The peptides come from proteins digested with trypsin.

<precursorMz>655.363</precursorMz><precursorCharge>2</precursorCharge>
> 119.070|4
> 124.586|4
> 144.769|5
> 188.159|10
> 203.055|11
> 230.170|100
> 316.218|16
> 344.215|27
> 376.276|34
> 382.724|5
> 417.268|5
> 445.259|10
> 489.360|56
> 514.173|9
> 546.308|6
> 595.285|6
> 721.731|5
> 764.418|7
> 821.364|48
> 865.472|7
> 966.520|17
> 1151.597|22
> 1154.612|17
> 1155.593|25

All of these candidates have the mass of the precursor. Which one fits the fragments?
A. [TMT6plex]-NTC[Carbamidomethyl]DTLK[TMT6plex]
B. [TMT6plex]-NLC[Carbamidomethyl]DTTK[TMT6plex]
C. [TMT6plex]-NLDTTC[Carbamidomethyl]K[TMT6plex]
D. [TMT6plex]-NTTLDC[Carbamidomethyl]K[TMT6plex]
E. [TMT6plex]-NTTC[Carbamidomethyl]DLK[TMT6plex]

Option: E; peptide: [TMT6plex]-NTTC[Carbamidomethyl]DLK[TMT6plex].

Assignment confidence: 98%
Explained peaks: 230.170: cleaved tag, 316.218: a1, 344.215: b1, 376.276: y1, 417.268: a2, 445.259: b2, 489.360: y2, 546.308: b3, 764.418: y4, 821.364: b5, 865.472: y5, 966.520: y6